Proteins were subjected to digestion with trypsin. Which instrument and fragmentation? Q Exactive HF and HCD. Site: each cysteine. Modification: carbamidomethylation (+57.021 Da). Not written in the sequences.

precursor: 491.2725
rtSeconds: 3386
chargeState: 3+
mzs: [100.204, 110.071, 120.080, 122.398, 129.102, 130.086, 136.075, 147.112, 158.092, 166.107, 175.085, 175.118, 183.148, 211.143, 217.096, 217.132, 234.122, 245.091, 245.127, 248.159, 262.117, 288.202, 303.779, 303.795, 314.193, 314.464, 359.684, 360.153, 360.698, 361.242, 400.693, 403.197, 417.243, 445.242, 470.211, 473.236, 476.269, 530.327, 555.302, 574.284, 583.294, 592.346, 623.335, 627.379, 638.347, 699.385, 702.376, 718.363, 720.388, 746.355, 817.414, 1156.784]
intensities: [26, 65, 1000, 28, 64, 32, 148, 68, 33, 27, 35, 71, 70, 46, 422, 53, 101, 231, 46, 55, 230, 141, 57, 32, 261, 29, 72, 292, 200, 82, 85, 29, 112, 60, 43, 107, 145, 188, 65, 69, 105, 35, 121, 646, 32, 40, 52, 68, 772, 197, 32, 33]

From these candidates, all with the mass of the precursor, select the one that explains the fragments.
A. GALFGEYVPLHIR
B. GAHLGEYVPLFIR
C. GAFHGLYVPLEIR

C: GAFHGLYVPLEIR. Matched fragment ions of the b and y series: 2 for A, 2 for B and 9 for C.

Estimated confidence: high, 99%
Peak identities: y1 = 175.12, y2 = 288.20, y3 = 417.24, y4 = 530.33, y5 = 627.38, y5^2 = 314.19, b5 = 470.21, b6 = 583.29, b7 = 746.36, y1-NH3 = 158.09, y12-NH3^2 = 699.39, a6 = 555.30, a7 = 718.36, internal PL-CO = 183.15, internal PL = 211.14, imm H = 110.07, imm F = 120.08, imm Y = 136.08